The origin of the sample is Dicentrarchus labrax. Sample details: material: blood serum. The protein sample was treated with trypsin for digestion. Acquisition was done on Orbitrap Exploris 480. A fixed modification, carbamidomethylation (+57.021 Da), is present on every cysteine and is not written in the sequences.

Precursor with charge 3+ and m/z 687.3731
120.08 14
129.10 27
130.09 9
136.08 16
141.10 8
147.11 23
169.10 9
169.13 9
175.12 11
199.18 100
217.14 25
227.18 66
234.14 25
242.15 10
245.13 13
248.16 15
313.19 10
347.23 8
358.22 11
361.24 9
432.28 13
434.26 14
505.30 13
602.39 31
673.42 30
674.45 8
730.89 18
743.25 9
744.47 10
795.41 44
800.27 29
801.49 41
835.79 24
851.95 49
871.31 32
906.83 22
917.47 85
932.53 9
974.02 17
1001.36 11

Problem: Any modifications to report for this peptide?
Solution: Negative.

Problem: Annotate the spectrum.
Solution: y1 +K (147.11); y2 +S (234.14); y3 +L (347.23); y4 +S (434.26); y5 +A (505.30); y14^2 (730.89); y15^2 +E (795.41); y16^2 +L (851.95); y17^2 +M (917.47); y18^2 +L (974.02); b2 +LL (227.18); b3 +M (358.22); y1-18 (129.10); y1-17 (130.09); a2 (199.18); LM-28 internal (217.14); LM internal (245.13)

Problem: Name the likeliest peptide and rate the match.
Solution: LLMLELDRATEGNVASLSK
Confidence: 0.99

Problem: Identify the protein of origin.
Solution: ferroxidase (f5, A0A8C4P120), residues 962 to 980.